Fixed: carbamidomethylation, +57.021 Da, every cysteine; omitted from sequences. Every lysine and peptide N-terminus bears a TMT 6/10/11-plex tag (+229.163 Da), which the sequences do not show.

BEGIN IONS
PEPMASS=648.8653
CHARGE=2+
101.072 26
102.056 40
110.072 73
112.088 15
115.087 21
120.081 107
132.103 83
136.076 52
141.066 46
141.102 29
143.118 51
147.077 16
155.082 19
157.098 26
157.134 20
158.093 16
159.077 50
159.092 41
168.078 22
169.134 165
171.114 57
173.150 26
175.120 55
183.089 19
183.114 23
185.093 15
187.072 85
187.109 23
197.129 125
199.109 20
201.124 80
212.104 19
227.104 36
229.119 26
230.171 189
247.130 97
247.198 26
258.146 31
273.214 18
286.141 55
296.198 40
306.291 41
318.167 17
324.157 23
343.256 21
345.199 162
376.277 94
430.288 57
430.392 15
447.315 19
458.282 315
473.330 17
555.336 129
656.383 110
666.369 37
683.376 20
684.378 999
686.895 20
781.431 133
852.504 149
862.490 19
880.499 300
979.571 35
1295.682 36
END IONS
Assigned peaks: {"y(1) +L": 132.103, "y(2) +D": 247.130, "y(3) +A": 318.167, "b(1) +D": 345.199, "b(2) +L": 458.282, "b(3) +P": 555.336, "b(4) +E": 684.378, "b(5) +P": 781.431, "b(6) +V": 880.499, "b(7) +V": 979.571, "y(2)-H2O": 229.119, "b(4)-H2O": 666.369, "b(6)-H2O": 862.490, "a(2)": 430.288, "a(4)": 656.383, "a(6)": 852.504, "internal VA-CO": 143.118, "internal AD-CO": 159.077, "internal PV-CO": 169.134, "internal VA": 171.114, "internal AD": 187.072, "internal PV": 197.129, "internal PE-CO": 199.109, "internal PE": 227.104, "internal VAD": 286.141, "internal PVV": 296.198, "internal PEP": 324.157, "imm E": 102.056, "tag ion": 230.171}
Interpretation: DLPEPVVADL
Match confidence: 0.99
Mods: only the fixed ones | Monoisotopic mass: 1295.7176 Da | Matched intensity: 76% | Cleavages seen: 9 of 9 | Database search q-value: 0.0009 | Termini: one end was not made by the enzyme | Residues whose order the peaks leave open: none

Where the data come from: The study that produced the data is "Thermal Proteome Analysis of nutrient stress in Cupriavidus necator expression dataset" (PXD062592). Organism: Cupriavidus necator H16. Conditions of this sample: strain: H16; material: cells. The digest was prepared with trypsin. Spectra were acquired on Q Exactive. Charge deconvolution was applied to those fragments whose charge was readable.